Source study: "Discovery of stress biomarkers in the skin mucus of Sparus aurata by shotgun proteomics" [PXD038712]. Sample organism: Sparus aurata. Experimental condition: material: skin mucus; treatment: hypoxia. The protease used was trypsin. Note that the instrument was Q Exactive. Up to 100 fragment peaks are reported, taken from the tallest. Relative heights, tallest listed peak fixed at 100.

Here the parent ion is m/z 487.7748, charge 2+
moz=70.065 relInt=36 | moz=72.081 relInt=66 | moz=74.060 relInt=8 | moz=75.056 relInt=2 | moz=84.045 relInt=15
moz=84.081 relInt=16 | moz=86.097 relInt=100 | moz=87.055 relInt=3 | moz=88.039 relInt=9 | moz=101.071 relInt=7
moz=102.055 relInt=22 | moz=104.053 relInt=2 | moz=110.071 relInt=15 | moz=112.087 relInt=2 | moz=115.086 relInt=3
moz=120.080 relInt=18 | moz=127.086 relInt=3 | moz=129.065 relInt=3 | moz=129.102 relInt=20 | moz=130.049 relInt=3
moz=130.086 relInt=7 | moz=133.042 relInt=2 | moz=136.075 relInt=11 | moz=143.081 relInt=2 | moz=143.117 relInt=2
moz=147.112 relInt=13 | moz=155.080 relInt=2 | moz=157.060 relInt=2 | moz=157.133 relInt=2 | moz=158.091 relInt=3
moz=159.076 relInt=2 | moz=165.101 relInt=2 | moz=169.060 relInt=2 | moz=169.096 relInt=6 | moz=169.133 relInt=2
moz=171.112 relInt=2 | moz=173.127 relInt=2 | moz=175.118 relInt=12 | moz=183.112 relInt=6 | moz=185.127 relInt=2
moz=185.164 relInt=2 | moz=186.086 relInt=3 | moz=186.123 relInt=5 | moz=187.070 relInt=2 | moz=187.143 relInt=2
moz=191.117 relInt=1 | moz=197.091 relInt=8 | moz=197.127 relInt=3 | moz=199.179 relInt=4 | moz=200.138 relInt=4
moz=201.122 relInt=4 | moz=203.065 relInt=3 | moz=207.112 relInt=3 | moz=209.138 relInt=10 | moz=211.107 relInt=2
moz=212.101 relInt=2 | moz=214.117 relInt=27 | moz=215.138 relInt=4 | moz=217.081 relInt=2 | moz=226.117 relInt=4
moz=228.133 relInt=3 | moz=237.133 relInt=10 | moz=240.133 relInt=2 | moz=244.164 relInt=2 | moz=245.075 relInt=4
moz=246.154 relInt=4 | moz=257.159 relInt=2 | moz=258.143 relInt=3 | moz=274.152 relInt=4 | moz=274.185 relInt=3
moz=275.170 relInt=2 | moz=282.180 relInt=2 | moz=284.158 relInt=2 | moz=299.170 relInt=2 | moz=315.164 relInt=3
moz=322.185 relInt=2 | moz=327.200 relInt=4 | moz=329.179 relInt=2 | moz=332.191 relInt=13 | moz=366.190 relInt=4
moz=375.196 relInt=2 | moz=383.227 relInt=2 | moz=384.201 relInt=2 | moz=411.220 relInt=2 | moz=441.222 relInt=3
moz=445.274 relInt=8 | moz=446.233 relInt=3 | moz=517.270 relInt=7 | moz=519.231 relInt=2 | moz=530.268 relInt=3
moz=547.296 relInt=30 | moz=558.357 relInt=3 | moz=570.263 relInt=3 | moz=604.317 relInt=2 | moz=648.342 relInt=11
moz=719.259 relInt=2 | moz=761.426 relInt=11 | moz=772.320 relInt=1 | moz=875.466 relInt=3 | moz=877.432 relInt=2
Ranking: {"VNLTPQFR": "99%"}
Modifications: none
Molecular formula: C44H71N13O12
Share of listed intensity explained: 57%
Bond coverage: 6 of 7
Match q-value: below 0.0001
Precursor neutral mass: 973.535 Da
Residues the ladder does not order: P5-Q6
Peak annotations:
70.065	imm P
72.081	imm V
74.060	imm T
84.045	imm Q-NH3
86.097	imm L/I
87.055	imm N
101.071	imm Q
112.087	imm R-NH3
120.080	imm F
158.091	y1-NH3
175.118	y1
186.123	a2
187.143	internal LT-CO
197.091	b2-NH3
197.127	internal LT-H2O
200.138	internal NL-CO
214.117	b2
215.138	internal LT
226.117	internal PQ
228.133	internal NL
274.152	y4++
322.185	y2
327.200	b3
329.179	internal NLT
411.220	b4-NH3
530.268	y4-NH3
547.296	y4
648.342	y5
761.426	y6
875.466	y7